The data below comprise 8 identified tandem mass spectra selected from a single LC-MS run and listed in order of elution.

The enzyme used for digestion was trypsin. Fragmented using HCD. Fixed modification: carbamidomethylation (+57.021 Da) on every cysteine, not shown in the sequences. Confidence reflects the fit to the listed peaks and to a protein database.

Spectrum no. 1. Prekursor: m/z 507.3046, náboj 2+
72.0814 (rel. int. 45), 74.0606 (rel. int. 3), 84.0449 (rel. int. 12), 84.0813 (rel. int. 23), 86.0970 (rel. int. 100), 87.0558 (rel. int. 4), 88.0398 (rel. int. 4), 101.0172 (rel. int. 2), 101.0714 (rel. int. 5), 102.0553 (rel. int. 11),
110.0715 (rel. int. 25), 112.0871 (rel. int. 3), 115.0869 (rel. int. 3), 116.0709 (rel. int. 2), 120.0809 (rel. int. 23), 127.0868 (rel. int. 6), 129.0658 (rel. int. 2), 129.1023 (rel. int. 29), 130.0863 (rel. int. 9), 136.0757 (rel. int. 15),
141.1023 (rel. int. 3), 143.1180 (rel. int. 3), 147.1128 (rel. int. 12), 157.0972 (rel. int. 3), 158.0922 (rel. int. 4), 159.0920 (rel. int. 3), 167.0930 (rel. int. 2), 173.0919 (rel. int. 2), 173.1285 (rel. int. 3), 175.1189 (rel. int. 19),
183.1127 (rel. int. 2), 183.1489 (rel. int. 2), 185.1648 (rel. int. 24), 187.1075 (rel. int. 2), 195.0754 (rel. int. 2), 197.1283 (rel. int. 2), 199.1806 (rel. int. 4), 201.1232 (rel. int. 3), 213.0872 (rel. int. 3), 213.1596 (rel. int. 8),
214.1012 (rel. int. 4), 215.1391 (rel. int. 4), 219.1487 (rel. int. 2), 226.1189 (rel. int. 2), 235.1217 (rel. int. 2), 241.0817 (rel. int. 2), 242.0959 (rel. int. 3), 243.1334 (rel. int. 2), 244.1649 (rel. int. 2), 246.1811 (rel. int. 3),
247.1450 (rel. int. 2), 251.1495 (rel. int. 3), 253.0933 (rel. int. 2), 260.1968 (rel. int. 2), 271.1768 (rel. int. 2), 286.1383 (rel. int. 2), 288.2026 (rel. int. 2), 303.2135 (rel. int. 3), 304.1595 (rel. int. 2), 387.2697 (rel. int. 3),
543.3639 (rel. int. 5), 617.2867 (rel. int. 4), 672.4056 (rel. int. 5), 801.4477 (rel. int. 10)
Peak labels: [(72.08, "imm V"), (84.04, "imm E-H2O"), (86.10, "imm L/I"), (102.06, "imm E"), (112.09, "imm R-NH3"), (129.10, "int GV-CO"), (157.10, "int GV"), (158.09, "y1-NH3"), (175.12, "y1"), (185.16, "a2"), (213.16, "b2"), (215.14, "int LE-CO"), (243.13, "int LE"), (271.18, "y2-NH3"), (286.14, "int EGV"), (288.20, "y2"), (387.27, "y3"), (543.36, "y5"), (672.41, "y6"), (801.45, "y7")]
Candidate peptides:
1) VLEEGVVIR | 0.99

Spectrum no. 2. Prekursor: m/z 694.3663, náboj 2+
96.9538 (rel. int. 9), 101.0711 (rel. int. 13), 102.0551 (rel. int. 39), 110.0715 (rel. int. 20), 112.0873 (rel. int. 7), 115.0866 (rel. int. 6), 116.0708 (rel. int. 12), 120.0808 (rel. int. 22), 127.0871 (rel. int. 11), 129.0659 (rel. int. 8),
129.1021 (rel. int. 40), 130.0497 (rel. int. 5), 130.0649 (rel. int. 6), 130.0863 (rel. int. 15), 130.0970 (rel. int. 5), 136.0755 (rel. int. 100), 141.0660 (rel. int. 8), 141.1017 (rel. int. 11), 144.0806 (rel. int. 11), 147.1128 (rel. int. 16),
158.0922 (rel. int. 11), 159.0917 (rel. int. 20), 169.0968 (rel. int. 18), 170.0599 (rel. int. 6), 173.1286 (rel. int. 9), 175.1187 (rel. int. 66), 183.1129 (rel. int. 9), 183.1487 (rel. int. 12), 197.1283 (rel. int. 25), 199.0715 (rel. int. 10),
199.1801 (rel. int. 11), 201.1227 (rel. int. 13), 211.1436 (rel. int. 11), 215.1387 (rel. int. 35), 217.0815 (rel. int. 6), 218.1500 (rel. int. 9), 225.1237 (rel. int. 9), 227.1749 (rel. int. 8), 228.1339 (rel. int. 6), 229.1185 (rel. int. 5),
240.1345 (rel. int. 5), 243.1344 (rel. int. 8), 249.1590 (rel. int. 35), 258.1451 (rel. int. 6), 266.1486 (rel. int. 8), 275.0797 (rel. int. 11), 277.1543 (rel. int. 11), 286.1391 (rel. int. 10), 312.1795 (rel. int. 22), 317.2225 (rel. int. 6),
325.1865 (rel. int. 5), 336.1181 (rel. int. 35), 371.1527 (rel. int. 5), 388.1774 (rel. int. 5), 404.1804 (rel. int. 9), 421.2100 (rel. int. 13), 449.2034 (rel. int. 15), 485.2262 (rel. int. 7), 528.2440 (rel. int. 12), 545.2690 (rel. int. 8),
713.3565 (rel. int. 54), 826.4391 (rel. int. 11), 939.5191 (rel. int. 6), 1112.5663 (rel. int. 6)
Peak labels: [(112.09, "imm R-NH3"), (136.08, "imm Y"), (158.09, "y1-NH3"), (175.12, "y1"), (240.13, "int APA"), (249.16, "a2"), (266.15, "int PAP"), (277.15, "b2"), (286.14, "int GDI"), (336.12, "int YGD"), (371.15, "int PASD"), (421.21, "a4"), (449.20, "b4"), (528.24, "y5-NH3"), (545.27, "y5"), (713.36, "y7"), (826.44, "y8"), (939.52, "y9")]
Candidate peptides:
1) IYGDIIPAPASDR | 0.99

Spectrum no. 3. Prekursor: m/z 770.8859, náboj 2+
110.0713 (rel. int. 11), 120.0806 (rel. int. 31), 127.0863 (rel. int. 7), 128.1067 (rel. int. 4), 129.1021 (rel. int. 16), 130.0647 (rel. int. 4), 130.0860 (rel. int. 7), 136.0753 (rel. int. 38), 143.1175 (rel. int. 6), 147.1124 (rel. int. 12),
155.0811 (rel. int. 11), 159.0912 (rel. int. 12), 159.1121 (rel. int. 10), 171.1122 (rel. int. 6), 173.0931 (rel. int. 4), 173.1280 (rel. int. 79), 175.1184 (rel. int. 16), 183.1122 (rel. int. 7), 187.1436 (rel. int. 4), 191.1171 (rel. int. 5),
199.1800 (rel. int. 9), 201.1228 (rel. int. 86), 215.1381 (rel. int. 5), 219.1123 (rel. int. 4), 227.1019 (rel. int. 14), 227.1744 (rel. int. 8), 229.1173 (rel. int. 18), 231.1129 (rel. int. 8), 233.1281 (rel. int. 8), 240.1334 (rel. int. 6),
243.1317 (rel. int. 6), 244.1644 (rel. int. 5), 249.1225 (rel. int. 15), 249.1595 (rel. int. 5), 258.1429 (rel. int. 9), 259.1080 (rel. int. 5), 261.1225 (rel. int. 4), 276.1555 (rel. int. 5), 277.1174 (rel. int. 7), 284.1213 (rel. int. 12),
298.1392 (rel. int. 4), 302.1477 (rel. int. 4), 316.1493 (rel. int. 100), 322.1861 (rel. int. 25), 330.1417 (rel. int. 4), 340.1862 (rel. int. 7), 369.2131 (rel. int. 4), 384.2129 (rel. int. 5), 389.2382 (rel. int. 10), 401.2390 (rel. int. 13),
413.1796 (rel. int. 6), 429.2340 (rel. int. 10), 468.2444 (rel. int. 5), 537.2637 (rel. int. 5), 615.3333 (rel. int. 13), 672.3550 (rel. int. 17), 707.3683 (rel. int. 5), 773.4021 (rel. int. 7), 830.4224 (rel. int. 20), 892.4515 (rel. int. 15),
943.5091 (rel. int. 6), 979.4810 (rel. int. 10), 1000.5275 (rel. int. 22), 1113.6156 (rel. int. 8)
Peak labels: [(120.08, "imm F"), (175.12, "y1"), (249.12, "a2"), (259.11, "b2-H2O"), (277.12, "b2"), (322.19, "y2"), (330.14, "b3-H2O"), (892.45, "y8"), (979.48, "y9")]
Candidate peptides:
1) EFATLSPSLASDFR | 0.90
Likely interfering peptide: SIDIIGLGTGPELEK (2+, m/z 771.42): y1 147.11, b2 201.12, y2 276.16, b3 316.15, y3 389.24, b4 429.23, y5 615.33, y6 672.36, y7 773.40, y8 830.42, y9 943.51, y10 1000.53, y11 1113.62

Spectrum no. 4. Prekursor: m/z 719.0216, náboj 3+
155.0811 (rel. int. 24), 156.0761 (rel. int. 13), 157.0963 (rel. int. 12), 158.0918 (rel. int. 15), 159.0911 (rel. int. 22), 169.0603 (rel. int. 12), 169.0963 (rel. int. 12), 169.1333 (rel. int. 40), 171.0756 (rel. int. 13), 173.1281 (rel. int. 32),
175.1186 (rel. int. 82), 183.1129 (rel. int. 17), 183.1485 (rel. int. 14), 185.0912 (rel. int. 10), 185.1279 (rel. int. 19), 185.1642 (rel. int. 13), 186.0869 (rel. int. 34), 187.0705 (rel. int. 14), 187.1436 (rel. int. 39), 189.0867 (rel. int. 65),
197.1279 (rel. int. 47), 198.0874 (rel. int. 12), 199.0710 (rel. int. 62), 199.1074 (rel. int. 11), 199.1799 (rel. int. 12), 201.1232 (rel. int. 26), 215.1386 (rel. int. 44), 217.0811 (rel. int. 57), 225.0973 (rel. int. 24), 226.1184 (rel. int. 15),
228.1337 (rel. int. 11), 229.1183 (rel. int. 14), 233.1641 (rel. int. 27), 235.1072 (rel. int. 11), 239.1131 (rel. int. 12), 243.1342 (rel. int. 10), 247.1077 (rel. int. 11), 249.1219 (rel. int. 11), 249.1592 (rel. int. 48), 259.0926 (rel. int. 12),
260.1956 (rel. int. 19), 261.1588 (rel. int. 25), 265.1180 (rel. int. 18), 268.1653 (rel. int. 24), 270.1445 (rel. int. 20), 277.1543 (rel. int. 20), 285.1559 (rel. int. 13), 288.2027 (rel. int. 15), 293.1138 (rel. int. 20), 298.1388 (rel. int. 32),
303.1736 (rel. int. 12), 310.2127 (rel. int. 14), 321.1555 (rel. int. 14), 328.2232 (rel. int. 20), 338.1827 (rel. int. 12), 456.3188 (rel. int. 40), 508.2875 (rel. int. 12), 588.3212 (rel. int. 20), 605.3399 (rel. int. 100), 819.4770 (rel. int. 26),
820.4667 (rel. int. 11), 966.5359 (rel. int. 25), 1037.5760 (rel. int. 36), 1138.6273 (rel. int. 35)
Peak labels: [(158.09, "y1-NH3"), (175.12, "y1"), (189.09, "a2"), (199.07, "b2-H2O"), (217.08, "b2"), (268.17, "int LPG"), (285.16, "int VGQ"), (298.14, "b3-H2O"), (303.17, "y5++"), (321.16, "y2-NH3"), (338.18, "y2"), (508.29, "y4"), (605.34, "y5"), (819.48, "y7"), (966.54, "y8"), (1037.58, "y9"), (1138.63, "y10")]
Candidate peptides:
1) DTVGQYESHTAFTLPGLYR | 0.99

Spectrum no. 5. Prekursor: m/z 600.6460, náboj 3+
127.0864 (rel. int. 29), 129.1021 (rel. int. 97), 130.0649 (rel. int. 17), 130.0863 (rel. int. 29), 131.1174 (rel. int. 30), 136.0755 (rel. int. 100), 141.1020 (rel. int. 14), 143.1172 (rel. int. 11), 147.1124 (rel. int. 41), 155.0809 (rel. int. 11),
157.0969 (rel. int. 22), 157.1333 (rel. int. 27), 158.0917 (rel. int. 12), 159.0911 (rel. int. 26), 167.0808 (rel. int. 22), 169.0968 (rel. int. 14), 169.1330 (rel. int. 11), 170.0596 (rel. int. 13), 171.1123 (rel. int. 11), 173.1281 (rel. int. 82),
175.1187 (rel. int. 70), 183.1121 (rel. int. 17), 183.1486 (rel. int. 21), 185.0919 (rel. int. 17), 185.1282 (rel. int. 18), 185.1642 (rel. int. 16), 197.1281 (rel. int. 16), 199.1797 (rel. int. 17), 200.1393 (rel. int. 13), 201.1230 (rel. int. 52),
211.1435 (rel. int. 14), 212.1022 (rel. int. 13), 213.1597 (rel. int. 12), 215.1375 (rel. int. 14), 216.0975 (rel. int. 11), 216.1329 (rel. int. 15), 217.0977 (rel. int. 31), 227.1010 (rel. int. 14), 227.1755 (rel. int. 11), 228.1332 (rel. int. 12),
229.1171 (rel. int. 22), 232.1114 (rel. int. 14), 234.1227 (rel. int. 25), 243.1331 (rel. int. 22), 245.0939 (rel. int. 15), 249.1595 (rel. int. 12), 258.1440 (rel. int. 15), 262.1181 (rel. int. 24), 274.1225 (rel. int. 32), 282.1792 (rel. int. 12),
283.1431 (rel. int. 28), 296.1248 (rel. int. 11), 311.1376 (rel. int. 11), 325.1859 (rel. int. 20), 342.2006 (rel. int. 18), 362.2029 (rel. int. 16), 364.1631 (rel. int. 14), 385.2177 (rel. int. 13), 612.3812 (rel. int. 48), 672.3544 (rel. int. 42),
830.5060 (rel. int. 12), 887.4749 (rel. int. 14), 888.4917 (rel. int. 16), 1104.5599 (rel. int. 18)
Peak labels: [(129.10, "y1-H2O"), (130.09, "y1-NH3"), (136.08, "imm Y"), (147.11, "y1"), (234.12, "a2"), (245.09, "b2-NH3"), (262.12, "b2"), (672.35, "y6"), (887.47, "y8")]
Candidate peptides:
1) FNFYLDISKPEEGLK | 0.90

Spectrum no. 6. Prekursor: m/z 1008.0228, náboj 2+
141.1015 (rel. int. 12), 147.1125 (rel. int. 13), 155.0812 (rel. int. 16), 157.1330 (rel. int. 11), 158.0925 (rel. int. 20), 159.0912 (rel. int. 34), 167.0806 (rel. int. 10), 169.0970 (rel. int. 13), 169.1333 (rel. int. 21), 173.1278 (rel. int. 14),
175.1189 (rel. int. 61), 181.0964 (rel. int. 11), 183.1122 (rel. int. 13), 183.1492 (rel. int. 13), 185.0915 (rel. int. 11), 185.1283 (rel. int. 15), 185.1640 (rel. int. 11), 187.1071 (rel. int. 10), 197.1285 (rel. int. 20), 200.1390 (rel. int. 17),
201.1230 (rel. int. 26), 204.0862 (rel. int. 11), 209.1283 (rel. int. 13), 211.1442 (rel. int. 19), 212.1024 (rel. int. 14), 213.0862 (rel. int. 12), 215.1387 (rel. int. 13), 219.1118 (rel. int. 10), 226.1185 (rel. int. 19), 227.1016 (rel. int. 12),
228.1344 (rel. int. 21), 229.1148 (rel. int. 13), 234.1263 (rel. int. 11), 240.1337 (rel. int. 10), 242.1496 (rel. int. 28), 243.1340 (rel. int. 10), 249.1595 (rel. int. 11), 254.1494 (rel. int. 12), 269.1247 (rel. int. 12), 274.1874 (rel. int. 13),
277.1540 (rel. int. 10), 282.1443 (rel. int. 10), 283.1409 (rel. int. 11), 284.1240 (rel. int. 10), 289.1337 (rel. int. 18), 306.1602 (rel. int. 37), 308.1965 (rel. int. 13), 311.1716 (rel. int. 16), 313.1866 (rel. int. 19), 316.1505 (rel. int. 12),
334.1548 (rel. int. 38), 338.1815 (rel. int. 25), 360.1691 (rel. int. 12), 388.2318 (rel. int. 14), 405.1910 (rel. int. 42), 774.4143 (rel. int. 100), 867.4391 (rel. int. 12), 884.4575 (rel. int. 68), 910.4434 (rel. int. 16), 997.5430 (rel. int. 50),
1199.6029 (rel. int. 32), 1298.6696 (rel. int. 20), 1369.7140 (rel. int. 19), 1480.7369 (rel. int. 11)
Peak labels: [(158.09, "y1-NH3"), (159.09, "imm W"), (175.12, "y1"), (269.12, "int PGN"), (274.19, "y2"), (306.16, "a2"), (313.19, "int ALQ"), (316.15, "int SDI"), (334.15, "b2"), (388.23, "y3"), (405.19, "b3"), (867.44, "y8-NH3"), (884.46, "y8"), (997.54, "y9"), (1199.60, "y11"), (1298.67, "y12"), (1369.71, "y13")]
Candidate peptides:
1) WFALQAVSDIPGNVENVR | 0.99

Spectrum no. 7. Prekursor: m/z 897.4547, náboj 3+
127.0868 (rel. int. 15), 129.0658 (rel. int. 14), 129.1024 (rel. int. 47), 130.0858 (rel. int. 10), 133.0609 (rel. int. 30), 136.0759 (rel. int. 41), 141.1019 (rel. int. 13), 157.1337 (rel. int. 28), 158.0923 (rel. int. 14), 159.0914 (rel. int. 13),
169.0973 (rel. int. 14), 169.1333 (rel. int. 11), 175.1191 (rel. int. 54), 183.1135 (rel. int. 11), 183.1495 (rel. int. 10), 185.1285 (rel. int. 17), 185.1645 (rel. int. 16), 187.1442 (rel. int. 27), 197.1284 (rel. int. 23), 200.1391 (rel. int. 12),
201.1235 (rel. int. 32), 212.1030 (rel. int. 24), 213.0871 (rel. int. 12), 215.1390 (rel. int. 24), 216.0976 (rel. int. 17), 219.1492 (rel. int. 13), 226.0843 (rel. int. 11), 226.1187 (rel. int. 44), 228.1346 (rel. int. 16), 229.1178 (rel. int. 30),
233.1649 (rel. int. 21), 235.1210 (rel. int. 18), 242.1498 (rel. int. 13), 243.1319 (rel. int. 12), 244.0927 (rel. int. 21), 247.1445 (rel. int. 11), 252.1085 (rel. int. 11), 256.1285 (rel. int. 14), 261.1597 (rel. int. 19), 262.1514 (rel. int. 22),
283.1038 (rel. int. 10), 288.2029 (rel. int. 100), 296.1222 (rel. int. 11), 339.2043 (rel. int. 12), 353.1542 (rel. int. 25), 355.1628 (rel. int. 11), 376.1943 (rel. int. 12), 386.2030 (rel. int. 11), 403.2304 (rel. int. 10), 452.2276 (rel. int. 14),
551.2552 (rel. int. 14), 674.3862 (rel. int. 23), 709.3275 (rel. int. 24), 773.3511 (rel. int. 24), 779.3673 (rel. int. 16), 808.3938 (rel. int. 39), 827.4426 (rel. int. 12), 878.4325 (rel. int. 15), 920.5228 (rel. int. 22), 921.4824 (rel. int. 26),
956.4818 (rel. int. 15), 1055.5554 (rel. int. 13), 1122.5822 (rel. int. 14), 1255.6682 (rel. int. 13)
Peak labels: [(158.09, "y1-NH3"), (175.12, "y1"), (216.10, "b2"), (288.20, "y2"), (353.15, "b3"), (355.16, "b7++"), (386.20, "y3-NH3"), (403.23, "y3"), (452.23, "b4"), (674.39, "y6"), (709.33, "b7"), (808.39, "b8"), (920.52, "y8"), (921.48, "b9"), (1122.58, "y10")]
Candidate peptides:
1) TNHVADAVLFLASNDSDFVTGLDLR | 0.99

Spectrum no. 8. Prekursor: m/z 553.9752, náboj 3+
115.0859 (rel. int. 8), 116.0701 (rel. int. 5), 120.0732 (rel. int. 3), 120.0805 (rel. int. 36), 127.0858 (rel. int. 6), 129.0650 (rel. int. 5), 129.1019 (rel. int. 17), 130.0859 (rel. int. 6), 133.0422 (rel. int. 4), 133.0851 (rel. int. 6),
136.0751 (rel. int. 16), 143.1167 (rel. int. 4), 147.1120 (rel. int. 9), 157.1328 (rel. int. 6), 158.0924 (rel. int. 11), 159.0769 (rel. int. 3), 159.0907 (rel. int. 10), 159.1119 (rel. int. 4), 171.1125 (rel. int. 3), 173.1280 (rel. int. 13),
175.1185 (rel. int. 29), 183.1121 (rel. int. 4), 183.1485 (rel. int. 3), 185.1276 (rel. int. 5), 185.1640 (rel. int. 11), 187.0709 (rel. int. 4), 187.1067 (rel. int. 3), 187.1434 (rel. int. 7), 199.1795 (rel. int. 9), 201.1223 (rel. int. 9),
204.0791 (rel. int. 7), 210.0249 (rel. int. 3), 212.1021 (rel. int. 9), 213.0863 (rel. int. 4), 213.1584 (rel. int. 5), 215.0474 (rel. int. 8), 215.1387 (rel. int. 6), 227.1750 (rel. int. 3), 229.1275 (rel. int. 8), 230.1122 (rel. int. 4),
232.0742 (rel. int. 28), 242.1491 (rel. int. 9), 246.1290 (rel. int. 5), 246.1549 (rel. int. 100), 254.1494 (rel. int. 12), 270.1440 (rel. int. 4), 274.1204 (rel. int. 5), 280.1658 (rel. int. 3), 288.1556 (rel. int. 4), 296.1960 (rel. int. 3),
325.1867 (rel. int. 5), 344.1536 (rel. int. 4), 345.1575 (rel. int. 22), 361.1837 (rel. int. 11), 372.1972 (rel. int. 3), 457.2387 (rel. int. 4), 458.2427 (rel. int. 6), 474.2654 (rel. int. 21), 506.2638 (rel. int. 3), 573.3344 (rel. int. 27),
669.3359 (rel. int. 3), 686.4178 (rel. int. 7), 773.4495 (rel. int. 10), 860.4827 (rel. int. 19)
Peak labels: [(133.04, "imm C(cam)"), (158.09, "y1-NH3"), (159.08, "int DA-CO"), (173.13, "int LS-CO"), (175.12, "y1"), (183.11, "int LS-H2O"), (185.16, "int LV-CO"), (187.07, "int DA"), (187.14, "int TL-CO"), (199.18, "int LL-CO"), (201.12, "int LS"), (204.08, "a2"), (212.10, "int QT-H2O"), (213.16, "int LV"), (215.14, "int TL"), (227.18, "int LL"), (229.13, "y2-NH3"), (230.11, "int QT"), (232.07, "b2"), (242.15, "int LQ"), (246.15, "y2"), (270.14, "int LSS-H2O"), (274.12, "int CL"), (288.16, "int LSS"), (344.15, "y3-NH3"), (345.16, "b3"), (361.18, "y3"), (457.24, "y4-NH3"), (458.24, "b4"), (474.27, "y4"), (573.33, "y5"), (669.34, "b6-H2O"), (686.42, "y6"), (773.45, "y7"), (860.48, "y8")]
Candidate peptides:
1) ACLLQTLSSLVLDAR | 0.99